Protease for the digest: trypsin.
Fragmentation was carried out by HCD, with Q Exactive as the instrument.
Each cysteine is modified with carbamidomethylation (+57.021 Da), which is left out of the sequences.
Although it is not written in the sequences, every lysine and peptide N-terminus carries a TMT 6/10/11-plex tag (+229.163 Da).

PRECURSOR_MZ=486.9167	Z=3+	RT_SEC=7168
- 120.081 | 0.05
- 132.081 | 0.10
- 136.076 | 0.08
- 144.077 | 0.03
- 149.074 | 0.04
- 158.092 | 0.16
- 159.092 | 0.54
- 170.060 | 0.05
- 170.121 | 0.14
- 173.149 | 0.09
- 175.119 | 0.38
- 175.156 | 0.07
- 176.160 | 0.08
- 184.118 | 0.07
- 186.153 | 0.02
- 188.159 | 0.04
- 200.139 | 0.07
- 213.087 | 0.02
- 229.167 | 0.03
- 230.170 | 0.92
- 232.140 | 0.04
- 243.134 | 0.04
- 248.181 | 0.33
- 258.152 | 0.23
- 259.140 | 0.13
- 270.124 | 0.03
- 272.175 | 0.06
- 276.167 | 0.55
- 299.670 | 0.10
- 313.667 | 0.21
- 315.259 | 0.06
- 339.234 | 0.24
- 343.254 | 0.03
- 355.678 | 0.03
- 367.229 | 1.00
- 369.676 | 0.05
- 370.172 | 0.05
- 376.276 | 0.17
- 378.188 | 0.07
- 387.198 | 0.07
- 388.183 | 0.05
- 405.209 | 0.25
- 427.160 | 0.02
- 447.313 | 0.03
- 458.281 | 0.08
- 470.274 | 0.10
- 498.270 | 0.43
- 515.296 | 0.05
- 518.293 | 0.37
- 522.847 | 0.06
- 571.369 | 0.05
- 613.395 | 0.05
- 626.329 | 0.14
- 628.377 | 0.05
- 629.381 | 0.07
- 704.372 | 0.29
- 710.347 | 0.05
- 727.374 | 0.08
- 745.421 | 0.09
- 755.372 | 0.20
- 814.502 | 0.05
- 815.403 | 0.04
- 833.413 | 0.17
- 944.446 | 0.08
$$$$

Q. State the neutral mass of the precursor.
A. 1457.728 Da; that is (m/z − 1.00728) times 3.

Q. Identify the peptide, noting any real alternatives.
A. HMQEWLETR - confident, 99%

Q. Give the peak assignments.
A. 158.092 (y1-NH3), 159.092 (Imm-W), 175.119 (y1), 184.118 (b1 2+), 230.170 (cleaved tag), 243.134 (internal LE), 259.140 (y2-NH3), 276.167 (y2), 313.667 (b3 2+), 339.234 (a1), 367.229 (b1), 369.676 (b4-NH3 2+), 378.188 (b4 2+), 387.198 (y3-H2O), 388.183 (y3-NH3), 405.209 (y3), 470.274 (a2), 498.270 (b2), 518.293 (y4), 626.329 (b3), 704.372 (y5), 727.374 (a4), 755.372 (b4), 815.403 (y6-H2O), 833.413 (y6), 944.446 (y7-NH3)